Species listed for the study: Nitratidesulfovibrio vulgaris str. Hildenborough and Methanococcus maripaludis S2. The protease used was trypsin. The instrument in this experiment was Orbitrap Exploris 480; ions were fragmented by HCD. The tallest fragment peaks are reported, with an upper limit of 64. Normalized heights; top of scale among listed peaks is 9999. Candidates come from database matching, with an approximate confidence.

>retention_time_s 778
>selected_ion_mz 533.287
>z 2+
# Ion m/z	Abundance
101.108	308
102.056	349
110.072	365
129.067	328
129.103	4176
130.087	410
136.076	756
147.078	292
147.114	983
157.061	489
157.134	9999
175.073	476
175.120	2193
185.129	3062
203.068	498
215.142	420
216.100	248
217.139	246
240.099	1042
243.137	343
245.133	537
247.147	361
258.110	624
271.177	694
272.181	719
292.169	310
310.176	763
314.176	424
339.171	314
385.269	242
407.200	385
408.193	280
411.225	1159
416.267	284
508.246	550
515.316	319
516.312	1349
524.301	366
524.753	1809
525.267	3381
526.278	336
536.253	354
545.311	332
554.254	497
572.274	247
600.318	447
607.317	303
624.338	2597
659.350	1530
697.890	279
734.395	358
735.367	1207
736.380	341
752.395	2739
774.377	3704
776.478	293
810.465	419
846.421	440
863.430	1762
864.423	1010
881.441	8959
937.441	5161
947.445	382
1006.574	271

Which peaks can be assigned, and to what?
101.108 is immonium K; 102.056 is immonium E; 129.103 is y1-H2O; 130.087 is y1-NH3; 136.076 is immonium Y; 147.114 is y1; 157.134 is a2; 185.129 is b2; 215.142 is internal IE-CO; 216.100 is internal NT; 240.099 is internal EQ-H2O; 243.137 is internal IE; 258.110 is internal EQ; 292.169 is y2-H2O; 310.176 is y2; 314.176 is b3; 411.225 is y3; 508.246 is y4-NH3; 525.267 is y4; 607.317 is y5-NH3; 624.338 is y5; 735.367 is y6-NH3; 752.395 is y6; 863.430 is y7-H2O; 881.441 is y7

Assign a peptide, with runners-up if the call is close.
AIEQVNTYK, secure, 99%

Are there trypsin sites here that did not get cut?
None.

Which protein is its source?
3-hydroxy-3-methylglutaryl coenzyme A reductase (hmgA, Q6M131, Methanococcus maripaludis), residues 274 to 282.